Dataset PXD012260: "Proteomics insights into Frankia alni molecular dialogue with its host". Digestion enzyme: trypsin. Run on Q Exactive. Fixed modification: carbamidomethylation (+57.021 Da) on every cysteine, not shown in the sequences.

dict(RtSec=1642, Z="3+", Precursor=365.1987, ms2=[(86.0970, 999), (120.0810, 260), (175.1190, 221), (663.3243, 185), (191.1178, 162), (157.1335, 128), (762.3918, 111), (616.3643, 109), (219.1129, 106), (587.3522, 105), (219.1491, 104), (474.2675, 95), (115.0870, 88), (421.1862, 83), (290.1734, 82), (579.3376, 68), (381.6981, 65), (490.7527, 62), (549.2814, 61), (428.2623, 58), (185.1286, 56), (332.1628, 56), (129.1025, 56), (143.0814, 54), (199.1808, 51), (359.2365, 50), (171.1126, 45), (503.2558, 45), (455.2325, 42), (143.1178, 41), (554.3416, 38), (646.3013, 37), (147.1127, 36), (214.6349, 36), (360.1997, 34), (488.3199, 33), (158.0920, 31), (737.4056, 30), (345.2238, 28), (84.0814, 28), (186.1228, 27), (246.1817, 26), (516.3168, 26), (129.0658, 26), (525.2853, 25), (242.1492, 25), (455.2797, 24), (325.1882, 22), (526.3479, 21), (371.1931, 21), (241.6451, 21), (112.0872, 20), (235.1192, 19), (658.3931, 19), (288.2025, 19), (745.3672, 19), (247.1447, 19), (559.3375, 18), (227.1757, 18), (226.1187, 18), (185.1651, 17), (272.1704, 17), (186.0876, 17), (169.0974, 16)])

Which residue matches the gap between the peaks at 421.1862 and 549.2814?
The difference is 128.0952, which corresponds to lysine (K), residue mass 128.0950.

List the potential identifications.
  IAFVNKMDR (high)

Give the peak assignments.
y1 = 175.12; y3 = 421.19; y4 = 549.28; y5 = 663.32; y5 2+ = 332.16; y6 = 762.39; y6 2+ = 381.70; y7 2+ = 455.23; y8 2+ = 490.75; b2 = 185.13; y1-NH3 = 158.09; y5-NH3 = 646.30; y6-NH3 = 745.37; a2 = 157.13; AF-CO internal = 191.12; AF internal = 219.11; FV-CO internal = 219.15; FV internal = 247.14; imm(K-NH3) = 84.08; imm(L/I) = 86.10; imm(R-NH3) = 112.09; imm(F) = 120.08
Likely also present: AGLLGTPHVAR, charge 3, m/z 364.55; its peaks: b2 = 129.07; b3 = 242.15; y3 = 345.22; y5 = 579.34; y7 = 737.41